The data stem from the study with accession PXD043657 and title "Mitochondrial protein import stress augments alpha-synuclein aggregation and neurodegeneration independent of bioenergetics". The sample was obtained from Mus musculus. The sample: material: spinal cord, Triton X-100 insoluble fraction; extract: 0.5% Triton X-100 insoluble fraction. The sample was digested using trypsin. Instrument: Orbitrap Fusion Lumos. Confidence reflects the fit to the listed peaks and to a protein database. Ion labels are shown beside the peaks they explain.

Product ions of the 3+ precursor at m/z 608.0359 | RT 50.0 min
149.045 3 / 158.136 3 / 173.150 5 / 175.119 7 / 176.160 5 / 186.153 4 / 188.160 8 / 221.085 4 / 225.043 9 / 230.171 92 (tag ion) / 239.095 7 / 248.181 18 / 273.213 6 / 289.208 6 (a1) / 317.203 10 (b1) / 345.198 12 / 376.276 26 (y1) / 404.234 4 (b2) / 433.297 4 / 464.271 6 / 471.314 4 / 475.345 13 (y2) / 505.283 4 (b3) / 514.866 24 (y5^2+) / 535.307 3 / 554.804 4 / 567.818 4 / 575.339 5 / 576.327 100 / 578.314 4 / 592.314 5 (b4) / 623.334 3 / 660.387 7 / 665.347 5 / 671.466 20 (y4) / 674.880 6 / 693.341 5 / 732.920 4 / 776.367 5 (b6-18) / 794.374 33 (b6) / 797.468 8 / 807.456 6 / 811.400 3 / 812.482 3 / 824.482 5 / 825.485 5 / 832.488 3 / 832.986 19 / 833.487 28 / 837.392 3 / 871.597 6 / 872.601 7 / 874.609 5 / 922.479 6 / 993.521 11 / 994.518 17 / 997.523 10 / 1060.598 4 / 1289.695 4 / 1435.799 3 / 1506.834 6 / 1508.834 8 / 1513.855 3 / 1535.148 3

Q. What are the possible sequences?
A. [TMT6plex]-SSTSSDK[TMT6plex]PVVK[TMT6plex]
Estimated confidence: 0.99
Other candidates: none